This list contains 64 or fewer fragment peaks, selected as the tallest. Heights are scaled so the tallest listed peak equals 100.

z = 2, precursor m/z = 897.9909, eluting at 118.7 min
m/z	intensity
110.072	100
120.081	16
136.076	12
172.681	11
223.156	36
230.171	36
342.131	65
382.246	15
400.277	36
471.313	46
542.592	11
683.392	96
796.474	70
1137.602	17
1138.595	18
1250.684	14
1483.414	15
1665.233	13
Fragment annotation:
| m/z | ion |
|---|---|
| 382.246 | y3 |
| 400.277 | b2 |
| 471.313 | b3 |
| 683.392 | b5 |
| 796.474 | b6 |
| 1137.602 | b9 |
| 1250.684 | b10 |
| 342.131 | int. PED |
| 110.072 | immonium H |
| 136.076 | immonium Y |
| 230.171 | tag ion |
| 1138.595 | b9 isotope |
Proposed peptide: [TMT6plex]-GLAPDLPEDLYHLI (0.99)
PTMs: a TMT 6/10/11-plex tag on the N-terminus
Monoisotopic mass: 1793.9766 Da
Error: -5.2 ppm
Bonds covered: 7 of 13
Protein: Small ribosomal subunit protein uS15 (rps13, Q6IMW6)
Position in protein: 79-92
Protein's organism: Danio rerio
Measured neutral mass: 1793.967 Da
Specificity: one end was not made by the enzyme
Stretches of unproven order: G1-L2, P4-D5, P7-D9, H12-I14

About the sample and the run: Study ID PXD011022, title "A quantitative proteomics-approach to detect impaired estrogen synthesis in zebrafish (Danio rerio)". Sample origin: Danio rerio. The sample: material: liver; time: 21 days exposure. Protease used: trypsin. What were the spectra measured on? Q Exactive.